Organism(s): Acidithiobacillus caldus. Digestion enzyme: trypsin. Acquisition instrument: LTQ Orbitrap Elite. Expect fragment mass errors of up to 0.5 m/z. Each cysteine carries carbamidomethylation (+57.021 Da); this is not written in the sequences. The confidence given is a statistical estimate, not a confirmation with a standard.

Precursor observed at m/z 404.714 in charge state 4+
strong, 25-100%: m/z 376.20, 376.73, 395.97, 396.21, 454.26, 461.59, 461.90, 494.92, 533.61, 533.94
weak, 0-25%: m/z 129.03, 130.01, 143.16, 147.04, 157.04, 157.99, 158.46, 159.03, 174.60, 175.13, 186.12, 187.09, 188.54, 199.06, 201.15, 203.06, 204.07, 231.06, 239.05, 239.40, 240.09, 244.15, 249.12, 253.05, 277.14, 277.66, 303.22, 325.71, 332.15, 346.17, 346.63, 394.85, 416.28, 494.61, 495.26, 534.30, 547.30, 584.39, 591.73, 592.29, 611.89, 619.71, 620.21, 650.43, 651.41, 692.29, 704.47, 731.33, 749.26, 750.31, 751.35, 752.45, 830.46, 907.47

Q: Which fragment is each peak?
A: {"147.04": "y1+", "303.22": "y3+", "416.28": "y4+", "277.14": "y5++", "650.43": "y6+", "325.71": "y6++", "751.35": "y7+", "376.20": "y7++", "547.30": "y10++", "611.89": "y11++", "186.12": "y2-H2O+", "692.29": "b5-NH3+", "749.26": "b6-NH3+", "495.26": "a4+", "454.26": "y9++ or y12+++", "159.03": "immonium W", "651.41": "y6+ isotope", "750.31": "b6-NH3+ isotope", "752.45": "y7+ isotope"}

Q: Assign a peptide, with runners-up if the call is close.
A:
1. QQHEWGVTPHLVGK (0.99)

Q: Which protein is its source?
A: Thiosulfohydrolase SoxB (BAE27_09475, A0A1E7YLY7), residues 65 to 78; it is shared, with other genes numbering 2.